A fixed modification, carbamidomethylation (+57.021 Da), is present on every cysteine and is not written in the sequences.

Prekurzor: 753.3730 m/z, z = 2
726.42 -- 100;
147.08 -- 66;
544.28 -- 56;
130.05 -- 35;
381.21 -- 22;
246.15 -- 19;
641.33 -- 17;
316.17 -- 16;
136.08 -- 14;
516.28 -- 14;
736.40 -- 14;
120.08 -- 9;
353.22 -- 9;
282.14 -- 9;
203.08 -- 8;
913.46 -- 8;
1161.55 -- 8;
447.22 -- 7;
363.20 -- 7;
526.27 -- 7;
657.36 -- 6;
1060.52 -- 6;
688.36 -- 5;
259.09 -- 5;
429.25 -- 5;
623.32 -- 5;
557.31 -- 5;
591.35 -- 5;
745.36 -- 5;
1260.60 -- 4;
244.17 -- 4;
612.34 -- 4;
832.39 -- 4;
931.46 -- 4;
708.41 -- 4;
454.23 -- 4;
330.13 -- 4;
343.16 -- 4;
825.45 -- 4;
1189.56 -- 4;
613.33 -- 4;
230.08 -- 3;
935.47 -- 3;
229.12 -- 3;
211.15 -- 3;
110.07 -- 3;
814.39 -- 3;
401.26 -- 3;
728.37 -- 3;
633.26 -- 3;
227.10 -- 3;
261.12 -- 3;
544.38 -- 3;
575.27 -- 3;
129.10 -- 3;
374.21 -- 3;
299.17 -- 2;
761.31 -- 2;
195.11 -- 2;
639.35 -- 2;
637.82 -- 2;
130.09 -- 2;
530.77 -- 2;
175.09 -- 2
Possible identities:
1. MALIQMGSVEEAVQ	99%
Modified residues: none
Mass error: +3.2 ppm
Protein: Polypyrimidine tract-binding protein 1 (PTBP1, P26599)
Species: Homo sapiens
Observed mass: 1504.731 Da
Order not fixed by the main ion series: M1-A2, G7-V9
Marked peaks: 147.08 (y1); 246.15 (y2); 575.27 (y5); 203.08 (b2); 316.17 (b3); 429.25 (b4); 557.31 (b5); 688.36 (b6); 1060.52 (b10); 1189.56 (b11); 1260.60 (b12); 130.05 (y1-NH3); 229.12 (y2-NH3); 299.17 (y3-H2O); 814.39 (b8-H2O); 913.46 (b9-H2O); 175.09 (a2); 401.26 (a4)

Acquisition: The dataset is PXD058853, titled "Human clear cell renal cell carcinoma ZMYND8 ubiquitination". The specimen is from Homo sapiens. Conditions of this sample: strain: HEK293T; material: cell lysate immunoprecipitate; genotype: overexpression of tagged ZMYND8, ubiquitin and SPOP. For digestion, trypsin was used. Acquisition instrument: LTQ Orbitrap Elite. Fragment m/z values are singly charged equivalents where a charge could be assigned, and as recorded otherwise.